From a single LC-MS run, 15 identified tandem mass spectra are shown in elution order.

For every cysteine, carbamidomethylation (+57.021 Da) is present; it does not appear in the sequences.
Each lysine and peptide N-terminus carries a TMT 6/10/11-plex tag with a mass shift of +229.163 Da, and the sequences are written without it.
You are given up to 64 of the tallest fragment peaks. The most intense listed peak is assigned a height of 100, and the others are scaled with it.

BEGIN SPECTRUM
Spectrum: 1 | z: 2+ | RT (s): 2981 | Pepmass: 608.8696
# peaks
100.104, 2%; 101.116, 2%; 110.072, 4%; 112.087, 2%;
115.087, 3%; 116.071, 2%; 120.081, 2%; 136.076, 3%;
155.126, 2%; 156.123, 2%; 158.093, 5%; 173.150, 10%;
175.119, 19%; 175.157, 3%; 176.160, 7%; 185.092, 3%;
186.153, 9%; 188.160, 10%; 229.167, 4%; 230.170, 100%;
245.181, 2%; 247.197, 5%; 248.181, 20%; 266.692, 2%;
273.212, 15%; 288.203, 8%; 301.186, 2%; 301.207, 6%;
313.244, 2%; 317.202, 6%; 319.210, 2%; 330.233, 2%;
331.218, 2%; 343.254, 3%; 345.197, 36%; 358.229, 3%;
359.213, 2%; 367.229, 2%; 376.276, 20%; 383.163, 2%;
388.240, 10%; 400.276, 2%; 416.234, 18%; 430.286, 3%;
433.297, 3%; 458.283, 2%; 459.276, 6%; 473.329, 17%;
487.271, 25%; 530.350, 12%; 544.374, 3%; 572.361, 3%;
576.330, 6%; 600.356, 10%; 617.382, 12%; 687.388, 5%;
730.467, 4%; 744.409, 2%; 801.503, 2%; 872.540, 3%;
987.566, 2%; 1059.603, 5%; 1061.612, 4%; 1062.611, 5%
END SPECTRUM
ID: DAALSGPK
Estimated confidence: 0.99
Not ruled out: -
From protein: SAP domain-containing protein (EHUX00137_LOCUS29511, A0A7S3SZ38) | Observed mass: 1215.725 Da
Annotated peaks: 230.170 [intact tag], 317.202 [a1], 345.197 [b1], 376.276 [y1], 388.240 [a2], 416.234 [b2], 459.276 [a3], 473.329 [y2], 487.271 [b3], 530.350 [y3], 572.361 [a4], 600.356 [b4], 617.382 [y4], 687.388 [b5], 730.467 [y5], 744.409 [b6], 801.503 [y6], 872.540 [y7]

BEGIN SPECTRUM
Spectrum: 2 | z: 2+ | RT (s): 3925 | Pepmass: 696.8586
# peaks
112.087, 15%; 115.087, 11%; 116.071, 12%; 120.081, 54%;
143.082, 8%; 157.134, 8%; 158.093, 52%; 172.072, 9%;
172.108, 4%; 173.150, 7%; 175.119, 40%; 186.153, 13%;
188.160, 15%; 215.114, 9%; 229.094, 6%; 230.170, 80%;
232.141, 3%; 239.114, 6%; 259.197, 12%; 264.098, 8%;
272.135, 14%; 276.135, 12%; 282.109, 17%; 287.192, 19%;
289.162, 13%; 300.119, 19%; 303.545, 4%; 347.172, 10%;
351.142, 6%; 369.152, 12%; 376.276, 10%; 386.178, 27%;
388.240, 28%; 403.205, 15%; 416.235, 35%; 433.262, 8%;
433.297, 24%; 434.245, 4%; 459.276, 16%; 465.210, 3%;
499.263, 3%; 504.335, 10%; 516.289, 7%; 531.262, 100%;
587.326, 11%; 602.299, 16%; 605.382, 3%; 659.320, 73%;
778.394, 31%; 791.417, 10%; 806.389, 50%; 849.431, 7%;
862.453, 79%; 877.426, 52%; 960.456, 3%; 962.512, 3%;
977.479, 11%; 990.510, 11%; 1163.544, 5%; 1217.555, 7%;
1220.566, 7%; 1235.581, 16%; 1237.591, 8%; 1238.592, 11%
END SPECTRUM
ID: GEDAGFAINGGR
Estimated confidence: 0.99
Not ruled out: -
Observed mass: 1391.703 Da
Annotated peaks: 112.087 [imm. R-NH3], 120.081 [imm. F], 158.093 [y1-NH3], 172.072 [internal-NG], 175.119 [y1], 215.114 [y2-NH3], 229.094 [internal-NGG], 230.170 [intact tag], 232.141 [y2], 259.197 [a1], 272.135 [y3-NH3], 276.135 [internal-AGF], 287.192 [b1], 289.162 [y3], 347.172 [internal-AGFA], 386.178 [y4-NH3], 388.240 [a2], 403.205 [y4], 416.235 [b2], 499.263 [y5-NH3], 516.289 [y5], 531.262 [b3], 587.326 [y6], 602.299 [b4], 659.320 [b5], 778.394 [a6], 791.417 [y8], 806.389 [b6], 849.431 [a7], 862.453 [y9], 877.426 [b7], 960.456 [y10-NH3], 962.512 [a8], 977.479 [y10], 990.510 [b8]

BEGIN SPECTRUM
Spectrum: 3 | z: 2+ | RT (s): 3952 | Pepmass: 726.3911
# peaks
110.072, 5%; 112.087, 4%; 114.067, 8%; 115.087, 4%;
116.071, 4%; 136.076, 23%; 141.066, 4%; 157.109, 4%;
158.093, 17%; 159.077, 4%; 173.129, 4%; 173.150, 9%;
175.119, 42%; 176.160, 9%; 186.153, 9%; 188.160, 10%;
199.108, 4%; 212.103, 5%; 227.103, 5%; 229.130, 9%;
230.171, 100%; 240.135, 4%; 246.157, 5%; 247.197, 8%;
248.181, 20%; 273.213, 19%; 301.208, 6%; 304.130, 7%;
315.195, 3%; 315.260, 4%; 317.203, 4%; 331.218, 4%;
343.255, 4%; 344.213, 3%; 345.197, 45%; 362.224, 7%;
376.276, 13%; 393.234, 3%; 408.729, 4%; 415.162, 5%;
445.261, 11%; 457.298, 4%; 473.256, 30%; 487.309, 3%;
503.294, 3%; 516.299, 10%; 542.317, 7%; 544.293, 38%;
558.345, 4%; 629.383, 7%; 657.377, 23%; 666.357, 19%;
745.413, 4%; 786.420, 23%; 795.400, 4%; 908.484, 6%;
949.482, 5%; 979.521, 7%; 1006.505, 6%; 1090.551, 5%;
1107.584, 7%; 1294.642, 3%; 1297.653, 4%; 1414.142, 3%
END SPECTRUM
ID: DQAIEYGTVAR
Estimated confidence: 0.99
Not ruled out: -
Observed mass: 1450.768 Da
Annotated peaks: 112.087 [imm. R-NH3], 136.076 [imm. Y], 141.066 [internal-GT-H2O], 157.109 [y1-H2O], 158.093 [y1-NH3], 159.077 [internal-GT], 175.119 [y1], 229.130 [y2-NH3], 230.171 [intact tag], 246.157 [y2], 317.203 [a1], 345.197 [b1], 445.261 [a2], 473.256 [b2], 503.294 [y5], 516.299 [a3], 544.293 [b3], 629.383 [a4], 657.377 [b4], 666.357 [y6], 786.420 [b5], 795.400 [y7], 908.484 [y8], 949.482 [b6], 979.521 [y9], 1006.505 [b7], 1090.551 [y10-NH3], 1107.584 [y10]

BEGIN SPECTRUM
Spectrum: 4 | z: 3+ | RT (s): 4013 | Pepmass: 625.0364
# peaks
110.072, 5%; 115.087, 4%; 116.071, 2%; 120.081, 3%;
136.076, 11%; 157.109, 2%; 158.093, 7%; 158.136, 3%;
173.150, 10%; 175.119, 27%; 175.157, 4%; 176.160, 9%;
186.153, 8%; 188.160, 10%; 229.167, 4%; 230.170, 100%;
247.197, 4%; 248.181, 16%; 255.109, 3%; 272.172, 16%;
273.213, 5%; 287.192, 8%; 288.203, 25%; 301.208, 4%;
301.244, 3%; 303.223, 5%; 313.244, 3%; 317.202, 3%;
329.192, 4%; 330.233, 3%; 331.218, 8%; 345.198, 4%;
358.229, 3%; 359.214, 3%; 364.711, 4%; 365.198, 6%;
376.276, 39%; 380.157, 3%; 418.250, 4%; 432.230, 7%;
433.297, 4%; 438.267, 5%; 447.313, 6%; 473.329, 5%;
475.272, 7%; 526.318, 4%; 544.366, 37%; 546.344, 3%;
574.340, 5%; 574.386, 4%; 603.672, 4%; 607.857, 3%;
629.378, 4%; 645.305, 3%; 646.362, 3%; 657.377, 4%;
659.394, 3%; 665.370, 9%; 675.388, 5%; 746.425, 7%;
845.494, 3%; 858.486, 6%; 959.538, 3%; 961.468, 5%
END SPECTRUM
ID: TSGVTAVGGVRDPAK
Estimated confidence: 0.99
Not ruled out: -
Observed mass: 1872.087 Da
Annotated peaks: 230.170 [intact tag], 303.223 [a1], 331.218 [b1], 376.276 [y1], 418.250 [b2], 447.313 [y2], 475.272 [b3], 544.366 [y3], 546.344 [a4], 574.340 [b4], 607.857 [b11^2+], 657.377 [b5-H2O], 659.394 [y4], 665.370 [b12^2+], 675.388 [b5], 746.425 [b6], 845.494 [b7], 959.538 [b9]

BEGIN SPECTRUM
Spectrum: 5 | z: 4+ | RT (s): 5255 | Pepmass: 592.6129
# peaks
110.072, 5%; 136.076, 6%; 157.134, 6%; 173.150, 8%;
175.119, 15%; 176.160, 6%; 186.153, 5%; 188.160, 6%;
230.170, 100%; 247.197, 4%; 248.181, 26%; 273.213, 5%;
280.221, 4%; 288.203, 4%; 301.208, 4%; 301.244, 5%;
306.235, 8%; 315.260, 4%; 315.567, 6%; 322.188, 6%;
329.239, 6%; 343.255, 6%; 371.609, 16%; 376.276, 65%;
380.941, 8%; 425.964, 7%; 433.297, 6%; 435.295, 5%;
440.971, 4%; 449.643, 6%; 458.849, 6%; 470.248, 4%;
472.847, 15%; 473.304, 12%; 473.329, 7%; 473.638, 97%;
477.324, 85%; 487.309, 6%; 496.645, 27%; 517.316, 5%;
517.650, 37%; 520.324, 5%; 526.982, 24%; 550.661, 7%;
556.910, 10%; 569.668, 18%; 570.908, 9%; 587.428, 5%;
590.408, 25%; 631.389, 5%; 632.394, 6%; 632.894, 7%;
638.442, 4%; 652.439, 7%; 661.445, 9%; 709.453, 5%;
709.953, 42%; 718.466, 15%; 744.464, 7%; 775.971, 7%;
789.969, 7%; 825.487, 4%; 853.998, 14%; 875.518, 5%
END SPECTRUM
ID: KKPVYDCAGALTK
Estimated confidence: 0.99
Not ruled out: -
Observed mass: 2366.422 Da
Annotated peaks: 136.076 [imm. Y], 230.170 [intact tag], 315.567 [b2^3+], 376.276 [y1], 380.941 [b4^3+], 435.295 [b5^3+], 472.847 [b2^2+], 473.638 [b6^3+], 477.324 [y2], 526.982 [b7^3+], 550.661 [b8^3+], 569.668 [b9^3+], 570.908 [b4^2+], 587.428 [b1], 590.408 [y3], 652.439 [b5^2+], 661.445 [y4], 709.953 [b6^2+], 718.466 [y5], 789.969 [b7^2+], 825.487 [b8^2+], 853.998 [b9^2+]

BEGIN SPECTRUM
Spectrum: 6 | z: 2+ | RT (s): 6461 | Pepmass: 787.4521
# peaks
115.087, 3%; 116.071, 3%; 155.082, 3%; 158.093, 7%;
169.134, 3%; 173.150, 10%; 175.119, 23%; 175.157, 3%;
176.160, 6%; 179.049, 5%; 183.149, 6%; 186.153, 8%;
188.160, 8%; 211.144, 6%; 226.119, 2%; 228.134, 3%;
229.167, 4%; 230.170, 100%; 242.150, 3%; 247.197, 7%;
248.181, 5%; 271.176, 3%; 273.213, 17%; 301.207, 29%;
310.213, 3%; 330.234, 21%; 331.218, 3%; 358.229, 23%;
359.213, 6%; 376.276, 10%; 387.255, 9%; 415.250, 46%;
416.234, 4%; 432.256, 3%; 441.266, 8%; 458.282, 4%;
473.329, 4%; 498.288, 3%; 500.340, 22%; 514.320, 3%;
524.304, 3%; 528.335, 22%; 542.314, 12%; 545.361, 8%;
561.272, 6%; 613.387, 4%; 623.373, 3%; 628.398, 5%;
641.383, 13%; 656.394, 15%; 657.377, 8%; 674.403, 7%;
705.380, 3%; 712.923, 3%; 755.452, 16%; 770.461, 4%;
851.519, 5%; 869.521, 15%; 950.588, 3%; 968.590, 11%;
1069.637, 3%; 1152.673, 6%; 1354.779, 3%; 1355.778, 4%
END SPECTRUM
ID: QM(ox)TVPLVQGSLR
Estimated confidence: 0.99
Not ruled out: -
Observed mass: 1572.890 Da
Annotated peaks: 158.093 [y1-NH3], 175.119 [y1], 230.170 [intact tag], 271.176 [y2-NH3], 310.213 [internal-VPL], 330.234 [a1], 358.229 [b1], 432.256 [y4], 441.266 [b2-CH4SO], 542.314 [b3-CH4SO], 641.383 [b4-CH4SO], 705.380 [b4], 755.452 [p-CH4SO^2+], 851.519 [b6-CH4SO], 869.521 [y8], 950.588 [y9-H2O], 968.590 [y9], 1069.637 [y10], 1152.673 [y11-CH4SO]

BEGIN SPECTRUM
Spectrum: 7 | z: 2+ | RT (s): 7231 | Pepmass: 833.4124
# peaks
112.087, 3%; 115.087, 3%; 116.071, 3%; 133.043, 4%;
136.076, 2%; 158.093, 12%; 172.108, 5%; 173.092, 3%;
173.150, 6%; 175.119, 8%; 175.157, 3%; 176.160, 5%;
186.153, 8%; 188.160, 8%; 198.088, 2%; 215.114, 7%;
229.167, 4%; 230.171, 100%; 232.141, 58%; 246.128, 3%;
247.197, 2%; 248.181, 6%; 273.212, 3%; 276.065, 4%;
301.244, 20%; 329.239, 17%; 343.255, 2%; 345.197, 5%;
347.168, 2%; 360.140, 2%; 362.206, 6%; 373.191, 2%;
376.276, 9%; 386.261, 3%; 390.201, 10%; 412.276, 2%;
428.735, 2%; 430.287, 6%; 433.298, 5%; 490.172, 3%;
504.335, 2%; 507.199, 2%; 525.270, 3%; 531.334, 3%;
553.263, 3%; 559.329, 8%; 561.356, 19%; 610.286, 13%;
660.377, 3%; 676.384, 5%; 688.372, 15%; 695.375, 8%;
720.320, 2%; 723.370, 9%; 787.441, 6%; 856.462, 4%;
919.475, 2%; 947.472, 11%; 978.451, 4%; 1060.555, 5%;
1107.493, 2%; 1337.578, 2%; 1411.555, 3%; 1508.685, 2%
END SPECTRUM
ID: VTEEVCLVCDGR
Estimated confidence: 0.99
Not ruled out: -
From protein: Uncharacterized protein (EHUX00137_LOCUS10439, A0A7S3W6S8) | Observed mass: 1664.810 Da
Annotated peaks: 112.087 [imm. R-NH3], 133.043 [imm. C(cam)], 158.093 [y1-NH3], 175.119 [y1], 215.114 [y2-NH3], 230.171 [intact tag], 232.141 [y2], 301.244 [a1], 329.239 [b1], 347.168 [y3], 360.140 [internal-TEE], 373.191 [internal-VCL], 412.276 [b2-H2O], 430.287 [b2], 490.172 [y4-NH3], 507.199 [y4], 531.334 [a3], 559.329 [b3], 660.377 [a4], 688.372 [b4], 787.441 [b5], 919.475 [a6], 947.472 [b6], 978.451 [y8], 1060.555 [b7], 1107.493 [y9], 1337.578 [y11]

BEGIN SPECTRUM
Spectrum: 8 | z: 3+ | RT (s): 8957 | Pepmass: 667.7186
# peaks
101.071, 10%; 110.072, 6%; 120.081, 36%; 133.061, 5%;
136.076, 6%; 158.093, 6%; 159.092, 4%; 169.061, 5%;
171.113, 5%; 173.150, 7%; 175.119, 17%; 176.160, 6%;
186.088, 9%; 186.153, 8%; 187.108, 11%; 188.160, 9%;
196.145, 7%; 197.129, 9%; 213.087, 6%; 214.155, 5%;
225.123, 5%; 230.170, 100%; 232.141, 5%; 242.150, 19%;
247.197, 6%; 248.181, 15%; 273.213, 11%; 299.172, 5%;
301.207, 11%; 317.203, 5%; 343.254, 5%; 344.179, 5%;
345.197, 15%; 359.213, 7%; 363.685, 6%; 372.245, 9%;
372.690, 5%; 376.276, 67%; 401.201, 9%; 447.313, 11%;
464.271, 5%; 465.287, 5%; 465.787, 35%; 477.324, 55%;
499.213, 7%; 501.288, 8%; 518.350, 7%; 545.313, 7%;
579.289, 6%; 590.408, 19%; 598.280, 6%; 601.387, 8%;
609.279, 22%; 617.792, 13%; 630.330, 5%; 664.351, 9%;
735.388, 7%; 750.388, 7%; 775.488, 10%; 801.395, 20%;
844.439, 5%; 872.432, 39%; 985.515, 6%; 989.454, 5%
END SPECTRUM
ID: AAEEGGGALQLGQLTK
Estimated confidence: 0.99
Not ruled out: -
From protein: Eukaryotic translation initiation factor 3 subunit K (EMIHUDRAFT_441563, R1FDE7) | Observed mass: 2000.134 Da
Annotated peaks: 101.071 [imm. Q], 186.088 [internal-GGA], 230.170 [intact tag], 242.150 [internal-GAL], 273.213 [a1], 299.172 [internal-QLG], 301.207 [b1], 372.245 [b2], 376.276 [y1], 477.324 [y2], 501.288 [b3], 590.408 [y3], 630.330 [b4], 775.488 [y5], 801.395 [b7], 844.439 [a8], 872.432 [b8], 985.515 [b9]

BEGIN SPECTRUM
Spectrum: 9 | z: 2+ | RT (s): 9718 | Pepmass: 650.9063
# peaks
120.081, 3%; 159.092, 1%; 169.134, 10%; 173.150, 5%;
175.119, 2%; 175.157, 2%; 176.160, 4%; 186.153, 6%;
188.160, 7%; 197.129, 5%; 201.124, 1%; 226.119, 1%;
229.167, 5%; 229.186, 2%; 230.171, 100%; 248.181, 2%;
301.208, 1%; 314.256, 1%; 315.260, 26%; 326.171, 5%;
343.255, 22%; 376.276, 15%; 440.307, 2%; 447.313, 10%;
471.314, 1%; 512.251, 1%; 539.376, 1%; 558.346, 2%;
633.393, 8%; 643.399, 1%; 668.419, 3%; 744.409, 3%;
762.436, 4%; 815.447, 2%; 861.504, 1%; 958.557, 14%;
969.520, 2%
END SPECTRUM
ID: LPVEWAK
Estimated confidence: 0.99
Not ruled out: -
From protein: Uncharacterized protein (EMIHUDRAFT_102665, R1DSI4) | Observed mass: 1299.798 Da
Annotated peaks: 159.092 [imm. W], 230.171 [intact tag], 315.260 [a1], 326.171 [internal-PVE], 343.255 [b1], 376.276 [y1], 440.307 [b2], 447.313 [y2], 512.251 [internal-PVEW], 539.376 [b3], 633.393 [y3], 668.419 [b4], 762.436 [y4], 861.504 [y5], 958.557 [y6]

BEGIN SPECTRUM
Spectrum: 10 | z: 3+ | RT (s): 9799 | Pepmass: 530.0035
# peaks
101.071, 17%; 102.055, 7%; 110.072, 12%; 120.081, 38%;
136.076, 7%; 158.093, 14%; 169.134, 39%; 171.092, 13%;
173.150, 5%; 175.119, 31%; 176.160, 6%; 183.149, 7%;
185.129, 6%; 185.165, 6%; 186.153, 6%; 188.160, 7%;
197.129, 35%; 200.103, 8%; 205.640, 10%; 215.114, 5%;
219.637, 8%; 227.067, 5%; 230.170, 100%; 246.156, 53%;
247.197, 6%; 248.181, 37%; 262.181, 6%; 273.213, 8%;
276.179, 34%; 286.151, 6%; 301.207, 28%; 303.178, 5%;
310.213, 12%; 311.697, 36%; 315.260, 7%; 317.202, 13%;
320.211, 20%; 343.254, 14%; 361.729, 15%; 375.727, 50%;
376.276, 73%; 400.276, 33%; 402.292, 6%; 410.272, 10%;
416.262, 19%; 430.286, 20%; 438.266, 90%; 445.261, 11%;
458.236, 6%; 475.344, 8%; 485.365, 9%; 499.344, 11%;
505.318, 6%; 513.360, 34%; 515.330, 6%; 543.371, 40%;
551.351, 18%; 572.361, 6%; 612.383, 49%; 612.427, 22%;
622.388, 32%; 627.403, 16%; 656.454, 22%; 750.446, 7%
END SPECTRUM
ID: AHIAQLLPVIAGR
Estimated confidence: 0.99
Not ruled out: -
From protein: Importin N-terminal domain-containing protein (EMIHUDRAFT_415245, R1D9K0) | Observed mass: 1586.989 Da
Annotated peaks: 101.071 [imm. Q], 110.072 [imm. H], 158.093 [y1-NH3], 175.119 [y1], 215.114 [y2-NH3], 219.637 [b2^2+], 230.170 [intact tag], 273.213 [a1], 276.179 [b3^2+], 286.151 [y3-NH3], 301.207 [b1], 303.178 [y3], 310.213 [internal-LPV], 311.697 [b4^2+], 375.727 [b5^2+], 410.272 [a2], 416.262 [y4], 438.266 [b2], 515.330 [y5], 551.351 [b3], 612.383 [y6], 622.388 [b4], 750.446 [b5]

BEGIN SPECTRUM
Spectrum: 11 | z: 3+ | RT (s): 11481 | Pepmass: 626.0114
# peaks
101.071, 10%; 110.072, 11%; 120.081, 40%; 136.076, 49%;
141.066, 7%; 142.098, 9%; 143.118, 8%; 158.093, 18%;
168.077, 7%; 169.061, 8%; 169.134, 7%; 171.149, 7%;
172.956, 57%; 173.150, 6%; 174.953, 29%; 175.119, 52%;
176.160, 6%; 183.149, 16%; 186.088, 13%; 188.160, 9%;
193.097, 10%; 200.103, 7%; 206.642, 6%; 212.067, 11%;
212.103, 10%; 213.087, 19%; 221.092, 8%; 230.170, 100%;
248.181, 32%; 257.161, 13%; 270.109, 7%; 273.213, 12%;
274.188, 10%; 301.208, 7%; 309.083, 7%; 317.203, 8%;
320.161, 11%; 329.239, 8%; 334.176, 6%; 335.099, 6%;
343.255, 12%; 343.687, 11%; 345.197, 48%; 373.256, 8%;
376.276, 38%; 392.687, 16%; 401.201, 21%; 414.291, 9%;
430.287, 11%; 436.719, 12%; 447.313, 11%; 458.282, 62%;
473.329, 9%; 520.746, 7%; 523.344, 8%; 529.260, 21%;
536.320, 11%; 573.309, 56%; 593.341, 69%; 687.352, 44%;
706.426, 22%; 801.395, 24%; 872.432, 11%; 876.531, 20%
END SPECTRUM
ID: DLDNNAQGLLGYVVR
Estimated confidence: 0.99
Not ruled out: -
Observed mass: 1875.012 Da
Annotated peaks: 101.071 [imm. Q], 136.076 [imm. Y], 158.093 [y1-NH3], 175.119 [y1], 186.088 [internal-NA], 193.097 [internal-GY-CO], 200.103 [internal-AQ], 221.092 [internal-GY], 230.170 [intact tag], 257.161 [y2-NH3], 274.188 [y2], 317.203 [a1], 320.161 [internal-GYV], 334.176 [internal-LGY], 345.197 [b1], 373.256 [y3], 430.287 [a2], 458.282 [b2], 536.320 [y4], 573.309 [b3], 593.341 [y5], 687.352 [b4], 706.426 [y6], 801.395 [b5], 872.432 [b6], 876.531 [y8]

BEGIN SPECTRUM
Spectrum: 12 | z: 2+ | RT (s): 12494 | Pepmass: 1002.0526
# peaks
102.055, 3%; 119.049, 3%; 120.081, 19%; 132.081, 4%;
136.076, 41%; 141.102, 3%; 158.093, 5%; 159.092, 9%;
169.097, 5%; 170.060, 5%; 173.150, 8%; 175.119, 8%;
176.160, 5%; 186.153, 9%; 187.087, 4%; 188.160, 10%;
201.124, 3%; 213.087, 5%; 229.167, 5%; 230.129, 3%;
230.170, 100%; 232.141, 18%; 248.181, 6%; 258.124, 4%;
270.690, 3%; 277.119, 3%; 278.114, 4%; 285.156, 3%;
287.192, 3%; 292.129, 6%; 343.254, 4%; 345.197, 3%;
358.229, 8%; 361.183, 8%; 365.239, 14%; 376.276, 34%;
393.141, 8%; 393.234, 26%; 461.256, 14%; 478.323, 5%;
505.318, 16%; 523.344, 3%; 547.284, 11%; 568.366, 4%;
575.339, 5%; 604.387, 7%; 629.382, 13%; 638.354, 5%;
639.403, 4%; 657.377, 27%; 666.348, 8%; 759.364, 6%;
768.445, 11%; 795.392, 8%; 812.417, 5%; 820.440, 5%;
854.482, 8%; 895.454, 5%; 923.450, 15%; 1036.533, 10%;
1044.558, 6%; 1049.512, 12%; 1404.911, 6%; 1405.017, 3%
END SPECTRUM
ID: YLCEQLISYVEK
Estimated confidence: 0.99
Not ruled out: -
Observed mass: 2002.091 Da
Annotated peaks: 102.055 [imm. E], 136.076 [imm. Y], 230.170 [intact tag], 365.239 [a1], 376.276 [y1], 393.234 [b1], 478.323 [a2], 505.318 [y2], 604.387 [y3], 638.354 [a3], 666.348 [b3], 795.392 [b4], 854.482 [y5], 895.454 [a5], 923.450 [b5], 1036.533 [b6]
Apparently also in the isolation window: GSSPVYNDIYQFAWEEEPDSVEGR (3+), giving 175.119 [y1], 232.141 [y2], 361.183 [y3], 461.256 [b3], 547.284 [y5], 657.377 [b5], 759.364 [y7], 820.440 [b6], 1049.512 [b8]

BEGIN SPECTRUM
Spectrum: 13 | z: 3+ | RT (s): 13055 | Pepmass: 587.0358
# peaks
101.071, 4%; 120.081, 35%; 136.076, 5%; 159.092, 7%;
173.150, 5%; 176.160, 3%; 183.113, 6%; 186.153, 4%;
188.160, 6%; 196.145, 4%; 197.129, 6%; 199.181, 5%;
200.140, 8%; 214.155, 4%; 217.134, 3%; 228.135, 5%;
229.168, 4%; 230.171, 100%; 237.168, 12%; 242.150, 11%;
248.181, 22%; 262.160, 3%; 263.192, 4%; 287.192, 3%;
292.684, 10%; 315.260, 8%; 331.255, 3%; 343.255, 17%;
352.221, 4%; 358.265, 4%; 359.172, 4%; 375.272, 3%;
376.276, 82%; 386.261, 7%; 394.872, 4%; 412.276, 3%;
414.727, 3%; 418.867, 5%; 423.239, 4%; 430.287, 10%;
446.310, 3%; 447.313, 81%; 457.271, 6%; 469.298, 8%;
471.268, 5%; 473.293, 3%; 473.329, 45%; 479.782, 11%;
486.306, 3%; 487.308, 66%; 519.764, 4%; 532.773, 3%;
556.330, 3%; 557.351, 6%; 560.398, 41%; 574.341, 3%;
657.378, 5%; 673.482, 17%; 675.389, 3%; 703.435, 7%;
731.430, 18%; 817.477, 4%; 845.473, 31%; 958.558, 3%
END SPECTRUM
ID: ISGPFNLQLLAK
Estimated confidence: 0.99
Not ruled out: -
Observed mass: 1758.086 Da
Annotated peaks: 101.071 [imm. Q], 120.081 [imm. F], 200.140 [internal-NL-CO], 214.155 [internal-LQ-CO], 228.135 [internal-NL], 230.171 [intact tag], 242.150 [internal-LQ], 315.260 [a1], 343.255 [b1], 358.265 [y1-H2O], 359.172 [internal-PFN], 376.276 [y1], 412.276 [b2-H2O], 430.287 [b2], 447.313 [y2], 469.298 [b3-H2O], 487.308 [b3], 560.398 [y3], 673.482 [y4], 703.435 [a5], 731.430 [b5], 817.477 [a6], 845.473 [b6], 958.558 [b7]

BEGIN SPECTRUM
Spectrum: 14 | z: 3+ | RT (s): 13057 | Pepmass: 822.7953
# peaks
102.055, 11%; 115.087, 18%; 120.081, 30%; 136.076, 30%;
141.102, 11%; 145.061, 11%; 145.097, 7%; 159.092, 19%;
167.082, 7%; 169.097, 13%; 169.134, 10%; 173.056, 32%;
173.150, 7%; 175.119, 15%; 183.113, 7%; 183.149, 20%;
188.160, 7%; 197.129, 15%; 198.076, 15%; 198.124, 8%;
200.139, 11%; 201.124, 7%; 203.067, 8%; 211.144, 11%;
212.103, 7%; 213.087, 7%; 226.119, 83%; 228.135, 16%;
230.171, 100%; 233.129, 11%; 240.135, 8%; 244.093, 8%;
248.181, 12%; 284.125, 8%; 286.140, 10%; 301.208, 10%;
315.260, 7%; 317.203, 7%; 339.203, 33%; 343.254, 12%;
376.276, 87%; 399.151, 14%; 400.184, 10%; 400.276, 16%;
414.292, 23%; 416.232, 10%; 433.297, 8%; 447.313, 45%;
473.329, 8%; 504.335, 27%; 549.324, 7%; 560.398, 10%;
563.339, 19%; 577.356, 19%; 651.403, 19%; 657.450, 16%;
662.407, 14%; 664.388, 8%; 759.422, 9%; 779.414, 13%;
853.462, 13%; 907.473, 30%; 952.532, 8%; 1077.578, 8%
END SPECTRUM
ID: LAYSDQVAVPQLVSDFGAK
Estimated confidence: 0.99
Not ruled out: -
Observed mass: 2465.364 Da
Annotated peaks: 120.081 [imm. F], 136.076 [imm. Y], 230.171 [intact tag], 315.260 [a1], 339.203 [internal-PQL], 343.254 [b1], 376.276 [y1], 414.292 [b2], 447.313 [y2], 504.335 [y3], 577.356 [b3], 651.403 [y4], 664.388 [b4], 779.414 [b5], 853.462 [y6], 907.473 [b6], 952.532 [y7], 1077.578 [b8]

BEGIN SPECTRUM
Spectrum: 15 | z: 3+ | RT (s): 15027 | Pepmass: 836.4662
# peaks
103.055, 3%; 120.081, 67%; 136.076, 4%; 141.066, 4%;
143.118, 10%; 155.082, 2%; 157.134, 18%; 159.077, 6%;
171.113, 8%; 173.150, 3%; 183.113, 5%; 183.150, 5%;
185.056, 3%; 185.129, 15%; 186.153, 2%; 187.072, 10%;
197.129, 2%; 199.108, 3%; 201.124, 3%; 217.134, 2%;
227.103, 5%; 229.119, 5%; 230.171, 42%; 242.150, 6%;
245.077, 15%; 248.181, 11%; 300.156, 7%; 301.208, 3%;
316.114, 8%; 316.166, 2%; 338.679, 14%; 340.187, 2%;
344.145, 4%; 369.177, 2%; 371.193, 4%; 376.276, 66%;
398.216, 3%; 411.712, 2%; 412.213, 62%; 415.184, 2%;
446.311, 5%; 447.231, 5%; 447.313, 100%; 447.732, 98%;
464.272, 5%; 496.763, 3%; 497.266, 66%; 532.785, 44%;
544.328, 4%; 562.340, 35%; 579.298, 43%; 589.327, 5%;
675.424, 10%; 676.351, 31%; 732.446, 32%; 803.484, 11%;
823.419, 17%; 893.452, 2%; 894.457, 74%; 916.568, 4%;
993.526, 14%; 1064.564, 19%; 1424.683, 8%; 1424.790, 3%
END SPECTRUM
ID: AYDPFAVAIADEVIAGLDAK
Estimated confidence: 0.99
Not ruled out: -
From protein: Solute-binding protein family 5 domain-containing protein (EMIHUDRAFT_113427, R1D594) | Observed mass: 2506.377 Da
Annotated peaks: 120.081 [imm. F], 136.076 [imm. Y], 143.118 [internal-AV-CO], 157.134 [internal-AI-CO], 159.077 [internal-AD-CO], 171.113 [internal-AV], 185.129 [internal-AI], 187.072 [internal-AD], 201.124 [internal-EV-CO], 229.119 [internal-EV], 230.171 [intact tag], 242.150 [internal-AVA], 245.077 [internal-DE], 300.156 [internal-IAD], 301.208 [b1], 316.114 [internal-ADE], 316.166 [internal-PFA], 344.145 [internal-DEV], 371.193 [internal-AIAD], 376.276 [y1], 415.184 [internal-ADEV], 447.313 [y2], 464.272 [b2], 544.328 [y3-H2O], 562.340 [y3], 579.298 [b3], 675.424 [y4], 676.351 [b4], 732.446 [y5], 803.484 [y6], 823.419 [b5], 894.457 [b6], 916.568 [y7], 993.526 [b7], 1064.564 [b8]

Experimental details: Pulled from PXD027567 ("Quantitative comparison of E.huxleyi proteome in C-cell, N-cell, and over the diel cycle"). Source species: Emiliania huxleyi. Enzyme used for proteolysis: trypsin. For these measurements the instrument was Q Exactive HF and fragmentation was done by HCD.